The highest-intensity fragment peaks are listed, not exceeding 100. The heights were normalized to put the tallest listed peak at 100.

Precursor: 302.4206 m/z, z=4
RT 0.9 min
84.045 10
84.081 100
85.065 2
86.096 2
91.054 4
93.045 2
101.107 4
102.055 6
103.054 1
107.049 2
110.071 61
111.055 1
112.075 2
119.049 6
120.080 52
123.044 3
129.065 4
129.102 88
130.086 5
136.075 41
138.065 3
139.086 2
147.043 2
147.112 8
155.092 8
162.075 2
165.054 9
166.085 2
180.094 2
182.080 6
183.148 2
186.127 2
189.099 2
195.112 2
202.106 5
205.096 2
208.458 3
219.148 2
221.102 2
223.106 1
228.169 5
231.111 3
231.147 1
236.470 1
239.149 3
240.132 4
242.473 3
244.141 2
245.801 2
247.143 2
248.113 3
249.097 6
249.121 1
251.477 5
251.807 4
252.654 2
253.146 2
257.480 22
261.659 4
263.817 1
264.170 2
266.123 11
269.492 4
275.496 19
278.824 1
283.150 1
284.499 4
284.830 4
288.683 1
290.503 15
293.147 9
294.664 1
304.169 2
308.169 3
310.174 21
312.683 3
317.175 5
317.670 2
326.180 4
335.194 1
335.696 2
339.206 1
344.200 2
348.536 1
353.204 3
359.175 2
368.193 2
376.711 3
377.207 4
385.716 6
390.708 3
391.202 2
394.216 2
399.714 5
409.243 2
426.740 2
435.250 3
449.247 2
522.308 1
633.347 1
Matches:
#1 HQKKEFVKY [confident]
Mass error: -2.0 ppm
Backbone bonds with an ion: 7 of 8
Organism: Homo sapiens
Precursor neutral mass: 1205.653 Da
Order not fixed by the main ion series: H1-Q2
Fragment matches:
84.045: Imm-E-H2O
84.081: Imm-K-NH3
101.107: Imm-K
102.055: Imm-E
110.071: Imm-H
120.080: Imm-F
136.075: Imm-Y
182.080: y1
189.099: b3-NH3++
248.113: b2-H2O
249.097: b2-NH3
252.654: b4-H2O++
253.146: b4-NH3++
261.659: b4++
266.123: b2
293.147: y2-NH3
310.174: y2
317.175: b5-H2O++
317.670: b5-NH3++
326.180: b5++
390.708: b6-H2O++
391.202: b6-NH3++
394.216: b3
399.714: b6++
409.243: y3
449.247: b7++
522.308: b4
633.347: b5-H2O

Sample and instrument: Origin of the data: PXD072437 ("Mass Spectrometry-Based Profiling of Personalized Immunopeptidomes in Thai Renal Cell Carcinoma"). The sample derives from Homo sapiens. Sample conditions: material: kidney tumour tissue; clinical group: renal cell carcinoma; extract: HLA class I immunopeptides (W6/32 immunoprecipitation); fraction: 11. The workflow contained no protease digestion step. The mass spectrometer was Q Exactive HF.